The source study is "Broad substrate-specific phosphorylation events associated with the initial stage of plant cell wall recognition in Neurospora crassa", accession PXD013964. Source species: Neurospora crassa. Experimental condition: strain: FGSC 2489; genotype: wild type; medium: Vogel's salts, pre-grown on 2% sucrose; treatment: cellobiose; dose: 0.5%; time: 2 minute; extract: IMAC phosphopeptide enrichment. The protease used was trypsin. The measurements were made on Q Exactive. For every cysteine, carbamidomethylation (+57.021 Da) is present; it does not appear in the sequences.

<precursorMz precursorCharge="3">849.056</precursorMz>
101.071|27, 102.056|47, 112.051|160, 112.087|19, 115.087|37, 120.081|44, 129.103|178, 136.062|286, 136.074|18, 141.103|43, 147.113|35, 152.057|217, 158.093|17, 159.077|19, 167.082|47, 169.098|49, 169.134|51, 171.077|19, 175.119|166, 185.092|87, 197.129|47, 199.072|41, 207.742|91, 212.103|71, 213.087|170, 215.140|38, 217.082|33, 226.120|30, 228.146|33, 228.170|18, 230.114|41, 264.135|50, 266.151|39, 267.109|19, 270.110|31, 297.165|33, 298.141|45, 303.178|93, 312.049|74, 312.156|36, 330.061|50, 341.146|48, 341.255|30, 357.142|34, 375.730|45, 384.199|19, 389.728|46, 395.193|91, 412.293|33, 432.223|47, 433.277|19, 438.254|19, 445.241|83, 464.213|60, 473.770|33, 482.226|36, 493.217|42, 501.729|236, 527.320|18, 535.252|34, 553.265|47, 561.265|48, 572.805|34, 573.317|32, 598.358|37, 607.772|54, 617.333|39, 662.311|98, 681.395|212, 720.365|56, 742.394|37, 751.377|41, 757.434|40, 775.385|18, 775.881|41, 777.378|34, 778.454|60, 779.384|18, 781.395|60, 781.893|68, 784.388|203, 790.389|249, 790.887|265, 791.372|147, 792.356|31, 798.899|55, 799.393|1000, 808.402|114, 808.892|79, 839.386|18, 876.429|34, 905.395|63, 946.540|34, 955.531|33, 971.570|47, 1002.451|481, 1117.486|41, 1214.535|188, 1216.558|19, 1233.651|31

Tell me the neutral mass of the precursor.
First m/z − 1.00728, then × 3: 2544.146 Da.

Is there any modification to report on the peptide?
Yes. To report: phosphorylation on T7.

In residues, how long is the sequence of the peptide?
A total of 23 residues.

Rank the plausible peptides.
- KVIADAT[Phospho]PPAESAPDPNETEEQR (0.99)

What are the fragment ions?
imm Q at 101.071; imm E at 102.056; imm R-NH3 at 112.087; y1-NH3 at 158.093; y1 at 175.119; b2 at 228.170; internal PPA at 266.151; internal PAE at 298.141; y2 at 303.178; internal PNE at 341.146; b3 at 341.255; b8-H3PO4^2+ at 389.728; internal PPAE at 395.193; b4 at 412.293; y3 at 432.223; b9-H3PO4^2+ at 438.254; b10-H3PO4^2+ at 473.770; internal PPAES at 482.226; y8-NH3^2+ at 493.217; y8^2+ at 501.729; b5 at 527.320; internal PPAESA at 553.265; y4 at 561.265; b6 at 598.358; y10^2+ at 607.772; b13-H3PO4^2+ at 617.333; y5 at 662.311; b7-H3PO4 at 681.395; b8-H3PO4 at 778.454; b8 at 876.429; y7 at 905.395; b10-H3PO4 at 946.540; y8 at 1002.451; y9 at 1117.486; y10 at 1214.535; b13-H3PO4 at 1233.651

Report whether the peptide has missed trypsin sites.
1, namely after K1.